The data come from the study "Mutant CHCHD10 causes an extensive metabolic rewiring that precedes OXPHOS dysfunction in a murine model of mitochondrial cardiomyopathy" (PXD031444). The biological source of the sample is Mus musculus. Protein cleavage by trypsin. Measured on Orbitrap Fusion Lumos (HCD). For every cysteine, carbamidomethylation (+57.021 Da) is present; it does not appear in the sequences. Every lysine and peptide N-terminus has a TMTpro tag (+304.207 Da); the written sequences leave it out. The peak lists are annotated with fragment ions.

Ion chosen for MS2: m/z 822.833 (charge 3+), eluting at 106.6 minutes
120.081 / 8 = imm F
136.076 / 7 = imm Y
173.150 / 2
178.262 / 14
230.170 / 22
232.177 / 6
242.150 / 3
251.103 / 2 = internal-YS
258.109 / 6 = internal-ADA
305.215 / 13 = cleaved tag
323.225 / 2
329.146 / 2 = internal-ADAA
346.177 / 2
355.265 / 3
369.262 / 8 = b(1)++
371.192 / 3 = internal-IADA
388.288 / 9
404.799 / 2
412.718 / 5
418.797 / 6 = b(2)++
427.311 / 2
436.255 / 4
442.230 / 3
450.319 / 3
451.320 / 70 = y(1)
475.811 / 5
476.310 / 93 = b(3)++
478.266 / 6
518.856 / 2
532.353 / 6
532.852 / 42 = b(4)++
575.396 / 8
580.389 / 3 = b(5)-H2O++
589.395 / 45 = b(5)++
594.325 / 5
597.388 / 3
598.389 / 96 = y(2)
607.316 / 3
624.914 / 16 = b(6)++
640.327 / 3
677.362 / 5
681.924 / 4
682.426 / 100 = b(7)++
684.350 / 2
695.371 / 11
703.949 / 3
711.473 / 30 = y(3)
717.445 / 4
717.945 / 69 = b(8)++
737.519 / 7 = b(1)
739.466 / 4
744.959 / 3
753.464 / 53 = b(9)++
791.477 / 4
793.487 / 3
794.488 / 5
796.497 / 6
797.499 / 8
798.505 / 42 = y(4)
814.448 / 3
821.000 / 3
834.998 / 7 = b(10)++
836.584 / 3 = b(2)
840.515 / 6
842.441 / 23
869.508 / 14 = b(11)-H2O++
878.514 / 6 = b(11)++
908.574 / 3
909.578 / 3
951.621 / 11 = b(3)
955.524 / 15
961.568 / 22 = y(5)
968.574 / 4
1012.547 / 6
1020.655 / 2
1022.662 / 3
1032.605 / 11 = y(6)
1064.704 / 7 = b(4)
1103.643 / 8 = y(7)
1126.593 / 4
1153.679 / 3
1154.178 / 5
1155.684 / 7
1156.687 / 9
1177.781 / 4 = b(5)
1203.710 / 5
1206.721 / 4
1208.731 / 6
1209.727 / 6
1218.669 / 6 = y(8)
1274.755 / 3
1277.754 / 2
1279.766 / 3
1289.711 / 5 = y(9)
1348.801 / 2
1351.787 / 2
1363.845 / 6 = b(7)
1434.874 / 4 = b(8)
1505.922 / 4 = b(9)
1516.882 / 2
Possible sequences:
  KVDIIADAAYSIFK - 99%
Chemical formula: C97[13C]21H191N19[15N]6O30; Calculated monoisotopic mass: 2465.4715 Da; Intensity explained: 72%; Bonds covered: 13 of 13; Precursor neutral mass: 2465.477 Da